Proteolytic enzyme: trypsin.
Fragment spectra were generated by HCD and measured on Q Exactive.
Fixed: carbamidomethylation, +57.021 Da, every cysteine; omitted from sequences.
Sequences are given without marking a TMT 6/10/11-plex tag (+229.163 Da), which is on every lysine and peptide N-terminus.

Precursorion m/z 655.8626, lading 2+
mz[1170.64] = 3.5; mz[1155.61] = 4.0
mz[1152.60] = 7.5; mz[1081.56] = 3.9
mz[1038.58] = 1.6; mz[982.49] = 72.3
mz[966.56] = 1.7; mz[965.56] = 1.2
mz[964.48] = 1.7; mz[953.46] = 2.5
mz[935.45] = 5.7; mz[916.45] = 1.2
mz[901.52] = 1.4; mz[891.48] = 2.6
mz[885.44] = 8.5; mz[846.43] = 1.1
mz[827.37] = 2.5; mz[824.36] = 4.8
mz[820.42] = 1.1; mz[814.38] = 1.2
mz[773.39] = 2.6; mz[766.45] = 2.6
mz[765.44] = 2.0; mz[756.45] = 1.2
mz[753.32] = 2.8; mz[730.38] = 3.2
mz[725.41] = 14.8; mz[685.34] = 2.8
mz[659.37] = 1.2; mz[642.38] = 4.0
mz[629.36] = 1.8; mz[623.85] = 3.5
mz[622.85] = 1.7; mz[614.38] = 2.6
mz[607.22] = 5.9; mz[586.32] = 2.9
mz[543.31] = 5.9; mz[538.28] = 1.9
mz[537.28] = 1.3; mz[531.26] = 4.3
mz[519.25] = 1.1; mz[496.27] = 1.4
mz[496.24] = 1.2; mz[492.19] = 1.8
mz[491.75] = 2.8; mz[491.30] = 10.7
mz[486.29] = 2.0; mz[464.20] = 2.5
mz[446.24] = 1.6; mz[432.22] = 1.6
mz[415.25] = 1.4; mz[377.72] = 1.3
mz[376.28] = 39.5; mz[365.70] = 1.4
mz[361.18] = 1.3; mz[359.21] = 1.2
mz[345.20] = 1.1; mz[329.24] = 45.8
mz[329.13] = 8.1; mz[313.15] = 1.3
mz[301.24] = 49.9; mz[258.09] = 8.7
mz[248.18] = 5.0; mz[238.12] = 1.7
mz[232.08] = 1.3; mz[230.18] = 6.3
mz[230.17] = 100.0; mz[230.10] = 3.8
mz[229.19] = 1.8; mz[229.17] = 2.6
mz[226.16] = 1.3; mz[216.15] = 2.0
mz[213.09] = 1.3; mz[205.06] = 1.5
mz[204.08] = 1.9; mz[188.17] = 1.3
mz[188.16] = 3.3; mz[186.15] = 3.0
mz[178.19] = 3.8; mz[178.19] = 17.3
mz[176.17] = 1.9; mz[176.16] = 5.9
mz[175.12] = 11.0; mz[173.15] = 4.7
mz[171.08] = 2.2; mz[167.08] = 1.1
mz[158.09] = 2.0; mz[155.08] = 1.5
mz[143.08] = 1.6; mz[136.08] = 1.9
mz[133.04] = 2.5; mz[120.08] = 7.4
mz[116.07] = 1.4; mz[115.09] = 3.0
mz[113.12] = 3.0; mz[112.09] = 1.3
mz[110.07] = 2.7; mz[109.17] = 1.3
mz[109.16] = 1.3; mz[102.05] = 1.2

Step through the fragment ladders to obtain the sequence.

Neutral precursor mass: 1309.711 Da, from m/z 655.8626 at charge 2+.

The y series is read from the C-terminus and starts from water plus a proton (19.018):
y1 376.28: +357.26 = K(+229.16)
y2 491.30: +115.02 = D
y4 725.41: +234.11 = a gap that could be A + Y, or F + S, or H + P
y5 885.44: +160.03 = C(+57.02)
y6 982.49: +97.05 = P
How far from the last y ion to MH+? 328.23 = V with the terminal +229.16

From the N-terminus, the b series, with one proton (1.007) as its origin:
b1 329.24: +328.23 = V with the terminal +229.16
b3 586.32: +257.08 = a gap that could be C(+57.02) + P
b5 820.42: +234.10 = a gap that could be A + Y, or F + S, or H + P
b6 935.45: +115.03 = D
From the final b ion to the whole peptide (MH+ minus water): 357.26 = K(+229.16)

The steps fix VPC(234.10 Da)DK, where a mass stands for residues that they leave open.

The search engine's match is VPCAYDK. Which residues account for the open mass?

234.10 Da is AY, whose residues add up to 234.100.
Its calculated mass is 1309.711 Da, and the precursor gives 1309.711.

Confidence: 85%
Peaks accounted for: 133.04 is imm. C(cam); 136.08 is imm. Y; 204.08 is internal CA-CO; 230.10 is internal PC-CO; 230.17 is cleaved tag; 232.08 is internal CA; 258.09 is internal PC; 301.24 is a1; 329.13 is internal PCA; 329.24 is b1; 376.28 is y1; 491.30 is y2; 491.75 is y6++; 492.19 is internal PCAY; 586.32 is b3; 607.22 is internal PCAYD; 725.41 is y4; 820.42 is b5; 885.44 is y5; 935.45 is b6; 964.48 is y6-H2O; 982.49 is y6